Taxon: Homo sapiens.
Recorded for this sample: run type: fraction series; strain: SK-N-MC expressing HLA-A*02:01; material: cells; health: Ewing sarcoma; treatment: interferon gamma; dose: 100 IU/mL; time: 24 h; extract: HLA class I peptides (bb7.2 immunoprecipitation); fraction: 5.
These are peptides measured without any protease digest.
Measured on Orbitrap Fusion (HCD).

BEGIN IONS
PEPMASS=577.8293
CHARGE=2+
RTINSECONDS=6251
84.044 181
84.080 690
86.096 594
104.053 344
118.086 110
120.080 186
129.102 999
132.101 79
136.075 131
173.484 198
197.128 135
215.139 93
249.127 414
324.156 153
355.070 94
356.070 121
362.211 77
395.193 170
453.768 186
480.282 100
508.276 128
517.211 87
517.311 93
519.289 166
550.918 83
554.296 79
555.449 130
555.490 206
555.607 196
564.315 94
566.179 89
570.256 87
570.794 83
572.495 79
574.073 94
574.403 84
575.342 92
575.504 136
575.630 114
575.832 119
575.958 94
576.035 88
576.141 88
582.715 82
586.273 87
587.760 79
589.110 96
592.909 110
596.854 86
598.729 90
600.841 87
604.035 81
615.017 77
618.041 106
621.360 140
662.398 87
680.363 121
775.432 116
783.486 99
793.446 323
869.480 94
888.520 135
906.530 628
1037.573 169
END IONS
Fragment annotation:
118.086  y1 +V
249.127  y2 +M
362.211  y3 +L
869.480  y8
215.139  b2 +LT
480.282  b5 +APP
680.363  b7 +EA
793.446  b8 +L
906.530  b9 +L
1037.573  b10 +M
197.128  b2-H2O
775.432  b8-H2O
888.520  b9-H2O
324.156  int PPE
395.193  int APPE
508.276  int PPEAL
621.360  int PPEALL
84.044  immonium E-H2O
86.096  immonium L/I
104.053  immonium M
Best candidate: LTAPPEALLMV - 0.99
Modified residues: none
Formula: C53H91N11O15S
Calculated monoisotopic mass: 1153.6417 Da
Mass error: +2.0 ppm
Share of listed intensity explained: 40%
Species: Homo sapiens
Residues the ladder does not order: L1-T2, E6-A7